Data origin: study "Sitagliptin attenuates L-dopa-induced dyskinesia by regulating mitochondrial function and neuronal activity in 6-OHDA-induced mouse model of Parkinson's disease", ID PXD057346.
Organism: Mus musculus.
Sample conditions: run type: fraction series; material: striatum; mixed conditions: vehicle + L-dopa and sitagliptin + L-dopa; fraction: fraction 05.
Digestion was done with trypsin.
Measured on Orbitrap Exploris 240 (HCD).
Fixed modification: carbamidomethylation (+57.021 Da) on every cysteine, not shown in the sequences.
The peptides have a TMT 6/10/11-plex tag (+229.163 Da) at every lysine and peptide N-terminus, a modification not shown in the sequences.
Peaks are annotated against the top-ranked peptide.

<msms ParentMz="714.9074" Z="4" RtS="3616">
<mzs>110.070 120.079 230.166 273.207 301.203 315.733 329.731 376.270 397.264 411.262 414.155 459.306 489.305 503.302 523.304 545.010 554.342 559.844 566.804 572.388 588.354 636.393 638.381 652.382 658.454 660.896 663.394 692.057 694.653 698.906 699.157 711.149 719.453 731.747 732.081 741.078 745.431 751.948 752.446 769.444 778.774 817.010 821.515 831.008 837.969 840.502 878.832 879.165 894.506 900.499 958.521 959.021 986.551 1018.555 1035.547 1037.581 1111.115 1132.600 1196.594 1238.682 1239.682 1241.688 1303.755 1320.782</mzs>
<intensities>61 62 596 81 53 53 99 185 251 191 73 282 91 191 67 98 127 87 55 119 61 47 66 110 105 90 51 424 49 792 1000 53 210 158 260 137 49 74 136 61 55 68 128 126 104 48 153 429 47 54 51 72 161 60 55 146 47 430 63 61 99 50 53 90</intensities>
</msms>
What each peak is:
y1 +K: 376.270
y2 +M[Oxidation]: 523.304
y9: 1196.594
y15^2+: 1018.555
b1 +A: 301.203
b2 +K: 658.454
b2^2+: 329.731
b3 +Y: 821.515
b3^2+: 411.262
b5^2+ +PS: 503.302
b6^2+ +L: 559.844
b7^2+ +G: 588.354
b8 +Q: 1303.755
b8^2+: 652.382
b9^2+ +K: 831.008
b9^3+: 554.342
b14^2+: 1037.581
b14^3+: 692.057
b15^2+ +F: 1111.115
b15^3+: 741.078
b16^3+ +L: 778.774
y2-CH4SO: 459.306
y3-CH4SO: 572.388
y4-CH4SO: 719.453
y8-CH4SO: 1035.547
y9-CH4SO: 1132.600
y15-CH4SO^2+: 986.551
a1: 273.207
precursor-CH4SO^4+: 698.906
internal-PGGSD: 414.155
internal-PSLGQK: 840.502
imm(F): 120.079
whole tag: 230.166
precursor-CH4SO^4+ isotope: 699.157
Proposed peptide: AKYPSLGQKPGGSDFLM[Oxidation]K [0.99]
Modified residues: oxidation on M17
Elemental formula: C119[13C]16H218N26[15N]4O34S
Monoisotopic mass: 2855.6391 Da
Mass error: -13.5 ppm
Matched intensity: 68%
Protein match: Alpha-endosulfine (Ensa, P60840)
Organism: Mus musculus
Precursor neutral mass: 2855.600 Da
Order not shown by the fragments: P4-S5, P10-D14